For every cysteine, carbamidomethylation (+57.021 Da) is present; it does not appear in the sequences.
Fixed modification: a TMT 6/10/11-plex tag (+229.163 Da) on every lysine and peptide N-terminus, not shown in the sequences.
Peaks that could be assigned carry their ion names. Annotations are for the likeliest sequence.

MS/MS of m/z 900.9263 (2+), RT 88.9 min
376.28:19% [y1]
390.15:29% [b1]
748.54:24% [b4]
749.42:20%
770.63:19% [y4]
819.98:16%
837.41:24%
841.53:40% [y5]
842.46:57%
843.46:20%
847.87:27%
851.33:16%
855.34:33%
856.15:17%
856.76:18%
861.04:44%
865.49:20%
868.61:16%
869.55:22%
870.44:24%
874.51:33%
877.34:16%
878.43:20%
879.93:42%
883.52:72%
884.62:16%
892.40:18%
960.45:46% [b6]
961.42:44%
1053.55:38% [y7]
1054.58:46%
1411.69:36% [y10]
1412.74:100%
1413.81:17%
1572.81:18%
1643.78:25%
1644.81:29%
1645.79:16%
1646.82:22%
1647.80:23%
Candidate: CPTCPDACSFK
How sure: almost certain, 99%
Alternative assignments: none in contention
Mods: only the fixed ones
Formula: C70[13C]8H123N17[15N]2O23S3
Intensity explained: 21%
Bond coverage: 5 of 10
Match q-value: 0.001

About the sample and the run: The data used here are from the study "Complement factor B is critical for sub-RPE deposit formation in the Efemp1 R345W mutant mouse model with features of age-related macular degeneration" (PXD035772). The sample derives from Mus musculus. The peptides come from proteins digested with trypsin. Fragmentation by CID; spectra measured on Orbitrap Fusion Lumos. MS2 resolution: low (0.5 m/z tolerance).